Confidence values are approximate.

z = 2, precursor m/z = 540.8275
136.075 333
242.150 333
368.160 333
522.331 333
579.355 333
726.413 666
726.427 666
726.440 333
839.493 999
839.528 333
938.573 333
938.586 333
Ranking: {"AAVIFGYLVK": "confident"}
Calculated monoisotopic mass: 1079.6379 Da
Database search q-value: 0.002
Source protein: Photosystem II CP43 reaction center protein (psbC, P10898)
Residues: 194-203
Species: Chlamydomonas reinhardtii
Neutral mass: 1079.640 Da
Cleavage: one end was not made by the enzyme
Order not fixed by the main ion series: Y7-K10
Peak labels: 522.331 y4; 579.355 y5; 726.413 y6; 839.493 y7; 938.573 y8; 242.150 b3; 368.160 FGY internal; 136.075 Imm-Y

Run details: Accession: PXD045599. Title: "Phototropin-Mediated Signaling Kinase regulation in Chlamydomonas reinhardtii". Sample from Chlamydomonas reinhardtii. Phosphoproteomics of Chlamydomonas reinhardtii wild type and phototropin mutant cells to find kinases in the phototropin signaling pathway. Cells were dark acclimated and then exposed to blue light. Proteolysis: trypsin. Instrument = TripleTOF 5600.